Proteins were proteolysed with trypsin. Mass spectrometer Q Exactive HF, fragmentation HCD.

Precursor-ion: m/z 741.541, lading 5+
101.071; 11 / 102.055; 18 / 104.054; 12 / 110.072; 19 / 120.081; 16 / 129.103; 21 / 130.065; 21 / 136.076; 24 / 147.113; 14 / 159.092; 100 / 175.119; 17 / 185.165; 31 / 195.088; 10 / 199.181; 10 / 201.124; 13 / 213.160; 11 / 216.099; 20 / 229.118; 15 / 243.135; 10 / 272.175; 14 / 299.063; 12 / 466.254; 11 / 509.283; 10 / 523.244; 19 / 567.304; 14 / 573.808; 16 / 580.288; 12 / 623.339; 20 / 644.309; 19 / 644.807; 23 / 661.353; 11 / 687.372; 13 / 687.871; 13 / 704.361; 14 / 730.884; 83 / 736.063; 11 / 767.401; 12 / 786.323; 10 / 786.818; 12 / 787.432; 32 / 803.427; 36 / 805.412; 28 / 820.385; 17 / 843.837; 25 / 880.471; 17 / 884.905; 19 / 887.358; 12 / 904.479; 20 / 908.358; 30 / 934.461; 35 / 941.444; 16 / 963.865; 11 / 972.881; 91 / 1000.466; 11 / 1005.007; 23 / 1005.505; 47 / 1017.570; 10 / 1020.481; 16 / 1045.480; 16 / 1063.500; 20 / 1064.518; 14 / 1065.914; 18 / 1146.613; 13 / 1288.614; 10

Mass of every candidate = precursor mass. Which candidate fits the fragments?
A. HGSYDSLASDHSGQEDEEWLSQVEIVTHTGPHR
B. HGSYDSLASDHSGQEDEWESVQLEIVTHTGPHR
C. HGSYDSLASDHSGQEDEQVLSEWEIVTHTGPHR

Candidate A.

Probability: 0.99
Fragment assignments: 159.092 -> imm. W, 972.881 -> b_18++, 730.884 -> y_13++, 787.432 -> y_14++, 185.165 -> int(IV-CO), 908.358 -> b_17++, 805.412 -> y_7+, 843.837 -> b_16++, 136.076 -> imm. Y, 904.479 -> y_8+, 623.339 -> y_11++, 216.099 -> int(SQ), 110.072 -> imm. H, 102.055 -> imm. E, 1065.914 -> b_19++, 175.119 -> y_1+, 880.471 -> y_15++, 573.808 -> y_10++, 229.118 -> int(VE), 704.361 -> y_6+, 567.304 -> y_5+, 201.124 -> int(SL), 1146.613 -> y_10+, 687.871 -> y_12++ 13C, 687.372 -> y_12++, 786.818 -> b_15++ 13C, 213.160 -> int(IV), 466.254 -> y_4+, 101.071 -> imm. Q, 963.865 -> b_18-H2O++, 786.323 -> b_15++, 509.283 -> y_9++, 243.135 -> int(EI), 1017.570 -> y_9+, 195.088 -> b_2+